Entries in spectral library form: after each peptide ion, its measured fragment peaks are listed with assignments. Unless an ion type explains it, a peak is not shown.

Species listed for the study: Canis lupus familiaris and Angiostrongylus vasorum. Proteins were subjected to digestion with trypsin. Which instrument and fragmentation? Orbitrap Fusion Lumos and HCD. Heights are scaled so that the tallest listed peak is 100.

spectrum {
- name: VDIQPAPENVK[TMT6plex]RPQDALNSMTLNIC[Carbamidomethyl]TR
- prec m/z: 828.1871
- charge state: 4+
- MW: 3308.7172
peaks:
[169.0965,11] [int. PA]
[175.1182,7] [y(1)+]
[187.1069,8] [a(2)+]
[201.1226,12] [int. DI-CO]
[215.1019,18] [b(2)+]
[229.1173,7] [int. DI]
[230.1694,9] [cleaved tag]
[242.1490,13] [int. IQ]
[328.1856,14] [b(3)+]
[357.1757,4] [int. DIQ]
[419.1703,5] [y(3)-NH3+]
[436.1967,5] [y(3)+]
[549.2800,9] [y(4)+]
[646.2950,4] [y(5)-NH3+]
[663.3223,19] [y(5)+]
[776.4061,14] [y(6)+]
[820.7708,5] [y(19)+++]
[877.4537,22] [y(7)+]
[896.1352,52] [y(21)+++]
[919.8142,19] [y(22)+++]
[952.1649,100] [y(23)+++]
[1008.4952,6] [y(8)+]
[1095.5243,8] [y(9)+]
[1124.0947,4] [y(17)++]
[1209.5668,8] [y(10)+]
[1335.1863,7] [y(21)-NH3++]
[1343.6984,16] [y(21)++]
[1379.2155,6] [y(22)++]
[1393.6886,24] [y(12)+]
}
Reliability: 0.99

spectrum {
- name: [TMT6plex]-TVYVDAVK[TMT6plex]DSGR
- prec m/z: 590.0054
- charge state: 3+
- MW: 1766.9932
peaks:
[136.0752,7] [immonium Y]
[158.0919,4] [y(1)-NH3+]
[175.1184,13] [y(1)+]
[215.1128,3] [y(2)-NH3+]
[230.1695,30] [cleaved tag]
[302.1457,4] [y(3)-NH3+]
[303.2229,3] [a(1)+]
[319.1716,63] [y(3)+]
[331.2172,14] [b(1)+]
[402.2902,6] [a(2)+]
[430.2858,20] [b(2)+]
[434.1997,3] [y(4)+]
[473.2911,4] [int. K[TMT6plex]D]
[481.2842,74] [y(7)++]
[538.7981,5] [y(8)++]
[584.0002,9] [p-H2O+++]
[588.3337,3] [y(9)++]
[593.3484,26] [b(3)+]
[643.3967,10] [int. DAVK[TMT6plex]]
[667.9065,7] [b(8)++]
[669.8635,19] [y(10)++]
[692.4173,7] [b(4)+]
[719.3973,16] [y(11)++]
[725.4203,57] [b(9)++]
[768.9359,4] [b(10)++]
[774.4290,6] [y(5)-NH3+]
[789.4282,5] [b(5)-H2O+]
[791.4565,4] [y(5)+]
[807.4437,100] [b(5)+]
[878.4797,15] [b(6)+]
[961.5592,9] [y(7)+]
[977.5490,11] [b(7)+]
[1076.5874,11] [y(8)+]
[1175.6555,11] [y(9)+]
[1338.7172,8] [y(10)+]
}
Reliability: 0.99

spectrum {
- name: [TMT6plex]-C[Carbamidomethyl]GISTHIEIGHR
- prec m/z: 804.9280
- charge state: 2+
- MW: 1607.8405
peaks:
[110.0710,32] [immonium H]
[158.0920,13] [y(1)-NH3+]
[167.0920,10] [int. GH-CO]
[175.1185,100] [y(1)+]
[195.0871,25] [int. GH]
[230.1696,82] [cleaved tag]
[295.1507,14] [y(2)-NH3+]
[312.1772,15] [y(2)+]
[352.1723,18] [y(3)-NH3+]
[362.2052,45] [a(1)+]
[369.1987,19] [y(3)+]
[390.2000,45] [b(1)+]
[443.2254,25] [b(6)++]
[447.2213,41] [b(2)+]
[465.2564,11] [y(4)-NH3+]
[482.2825,55] [y(4)+]
[532.3107,32] [a(3)+]
[560.3052,35] [b(3)+]
[564.2877,13] [b(8)++]
[611.3250,14] [y(5)+]
[647.3372,30] [b(4)+]
[720.3885,15] [a(5)+]
[724.4080,13] [y(6)+]
[730.3745,17] [b(5)-H2O+]
[748.3844,40] [b(5)+]
[857.4485,20] [a(6)+]
[861.4670,17] [y(7)+]
[862.4709,18] [y(7)+ isotope]
[867.4304,12] [b(6)-H2O+]
[885.4427,58] [b(6)+]
[962.5129,11] [y(8)+]
[998.5273,14] [b(7)+]
[999.5295,16] [b(7)+ isotope]
[1049.5452,17] [y(9)+]
[1127.5690,29] [b(8)+]
[1219.6516,18] [y(11)+]
}
Reliability: 0.99

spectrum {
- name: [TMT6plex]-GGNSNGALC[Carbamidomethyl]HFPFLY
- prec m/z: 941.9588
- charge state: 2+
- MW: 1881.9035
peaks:
[110.0711,39] [immonium H]
[120.0806,5] [immonium F]
[133.0428,13] [immonium C(cam)]
[182.0811,3] [y(1)+]
[217.1332,36] [int. FP-CO]
[230.1699,10] [cleaved tag]
[233.1647,10] [int. FL-CO]
[245.1281,47] [int. FP]
[257.1393,12] [int. HF-CO]
[261.1595,5] [int. FL]
[270.1013,10] [int. C[Carbamidomethyl]H-CO]
[274.1214,3] [int. LC[Carbamidomethyl]]
[285.1344,7] [int. HF]
[295.1649,9] [y(2)+]
[298.0963,11] [int. C[Carbamidomethyl]H]
[358.2124,11] [int. PFL]
[392.1963,7] [int. FPF]
[445.1644,6] [int. C[Carbamidomethyl]HF]
[458.2551,4] [b(3)+]
[517.2916,3] [a(4)+]
[539.2863,4] [y(4)+]
[545.2881,7] [b(4)+]
[599.2844,15] [b(10)++]
[659.3297,15] [b(5)+]
[672.8179,3] [b(11)++]
[686.3521,3] [y(5)+]
[688.3578,3] [a(6)+]
[699.3256,3] [b(6)-NH3+]
[716.3513,32] [b(6)+]
[759.3934,28] [a(7)+]
[769.3795,3] [b(7)-H2O+]
[770.3616,6] [y(13)++]
[787.3886,100] [b(7)+]
[872.4769,16] [a(8)+]
[883.4450,6] [b(8)-NH3+]
[900.4720,89] [b(8)+]
[1032.5076,41] [a(9)+]
[1042.4962,3] [b(9)-H2O+]
[1043.4745,7] [b(9)-NH3+]
[1060.5021,96] [b(9)+]
[1169.5662,15] [a(10)+]
[1197.5601,16] [b(10)+]
}
Reliability: 0.99